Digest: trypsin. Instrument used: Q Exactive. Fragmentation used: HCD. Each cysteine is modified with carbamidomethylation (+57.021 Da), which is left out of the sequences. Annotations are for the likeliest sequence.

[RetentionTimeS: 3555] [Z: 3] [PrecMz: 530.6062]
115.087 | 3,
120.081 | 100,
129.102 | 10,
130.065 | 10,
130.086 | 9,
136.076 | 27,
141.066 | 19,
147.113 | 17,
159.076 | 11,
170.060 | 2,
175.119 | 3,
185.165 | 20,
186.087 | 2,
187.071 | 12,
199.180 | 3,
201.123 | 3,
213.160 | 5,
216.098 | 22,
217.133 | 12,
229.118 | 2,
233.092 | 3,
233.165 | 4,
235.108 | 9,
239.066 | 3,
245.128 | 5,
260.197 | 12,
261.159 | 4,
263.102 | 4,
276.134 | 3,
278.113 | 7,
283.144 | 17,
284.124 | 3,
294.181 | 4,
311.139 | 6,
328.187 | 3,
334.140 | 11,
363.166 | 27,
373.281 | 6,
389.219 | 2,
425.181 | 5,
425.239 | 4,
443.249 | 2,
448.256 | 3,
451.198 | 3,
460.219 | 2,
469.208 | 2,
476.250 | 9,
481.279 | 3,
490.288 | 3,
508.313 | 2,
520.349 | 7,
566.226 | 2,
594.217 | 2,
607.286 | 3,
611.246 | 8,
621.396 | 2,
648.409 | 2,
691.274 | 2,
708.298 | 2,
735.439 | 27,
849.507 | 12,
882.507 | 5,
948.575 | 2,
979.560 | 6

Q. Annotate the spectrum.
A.
147.113,y1 +K
260.197,y2 +I
373.281,y3 +I
520.349,y4 +F
648.409,y5 +Q
735.439,y6 +S
882.507,y7 +F
979.560,y8 +P
490.288,y8^2
187.071,b2 +AD
334.140,b3 +F
611.246,b5 +YN
708.298,b6 +P
129.102,y1-18
130.086,y1-17
481.279,y8-18^2
594.217,b5-17
691.274,b6-17
159.076,a2
216.098,internal-SQ
217.133,internal-PF-28
233.165,internal-FI-28
235.108,internal-FS
245.128,internal-PF
261.159,internal-FI
263.102,internal-DF
276.134,internal-QF
278.113,internal-YN
283.144,internal-FY-28
311.139,internal-FY
363.166,internal-FSQ
389.219,internal-QFI
425.181,internal-FYN
460.219,internal-PFSQ
476.250,internal-SQFI
607.286,internal-PFSQF
120.081,F immonium
136.076,Y immonium

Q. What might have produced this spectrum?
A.
1. ADFYNPFSQFIIK | 0.99
Further peaks fit a co-eluting peptide: LVDILTLFK, 2+, precursor 531.33. Ions: b2 213.160, y2 294.181, b3 328.187, y4 508.313, y5 621.396, y7 849.507, y8 948.575